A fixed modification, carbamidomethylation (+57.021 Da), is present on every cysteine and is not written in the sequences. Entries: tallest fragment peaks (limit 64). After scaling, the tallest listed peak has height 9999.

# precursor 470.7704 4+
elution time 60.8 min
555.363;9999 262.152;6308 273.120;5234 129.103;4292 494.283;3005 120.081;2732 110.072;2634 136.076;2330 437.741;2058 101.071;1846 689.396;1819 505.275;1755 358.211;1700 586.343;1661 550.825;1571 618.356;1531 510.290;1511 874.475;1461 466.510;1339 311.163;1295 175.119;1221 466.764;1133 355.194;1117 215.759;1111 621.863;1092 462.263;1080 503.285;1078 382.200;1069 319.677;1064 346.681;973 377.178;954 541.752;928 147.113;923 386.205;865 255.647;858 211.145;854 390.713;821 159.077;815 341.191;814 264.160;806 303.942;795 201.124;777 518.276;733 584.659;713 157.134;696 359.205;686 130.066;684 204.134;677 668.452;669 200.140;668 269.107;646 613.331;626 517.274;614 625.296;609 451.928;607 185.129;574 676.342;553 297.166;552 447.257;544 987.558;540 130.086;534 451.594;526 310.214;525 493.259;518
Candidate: KLMHQAALLGQALKDSR (99%)
Molecular formula: C81H142N26O23S; Calculated monoisotopic mass: 1879.0462 Da; Precursor mass error: +3.3 ppm; Share of listed intensity explained: 50%; Cleavages seen: 14 of 16; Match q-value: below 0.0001; Protein match: Thioredoxin reductase 1, cytoplasmic (Txnrd1, Q9JMH6); Observed mass: 1879.052 Da; Residues whose order the peaks leave open: L2-M3, G10-Q11
Labelled peaks:
175.119 → y1
262.152 → y2
377.178 → y3
505.275 → y4
618.356 → y5
689.396 → y6
874.475 → y8
437.741 → y8++
987.558 → y9
494.283 → y9++
550.825 → y10++
586.343 → y11++
621.863 → y12++
503.285 → y14+++
584.659 → y16+++
510.290 → b4
255.647 → b4++
319.677 → b5++
355.194 → b6++
390.713 → b7++
447.257 → b8++
493.259 → b4-NH3
311.163 → b5-NH3++
346.681 → b6-NH3++
382.200 → b7-NH3++
466.510 → prec-NH3++++
157.134 → internal AL-CO
185.129 → internal AL
269.107 → internal MH
101.071 → Imm-Q
110.072 → Imm-H
466.764 → prec-NH3++++ iso1

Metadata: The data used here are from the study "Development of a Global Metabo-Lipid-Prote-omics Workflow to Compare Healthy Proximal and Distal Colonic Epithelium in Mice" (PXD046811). The analysed material came from Mus musculus. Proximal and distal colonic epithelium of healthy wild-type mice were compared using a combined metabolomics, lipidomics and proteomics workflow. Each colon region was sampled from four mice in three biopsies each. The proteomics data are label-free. Conditions of this sample: genotype: wild type; health: healthy. Proteins were proteolysed with trypsin. The mass spectrometer used was Q Exactive HF-X, with HCD as the fragmentation method.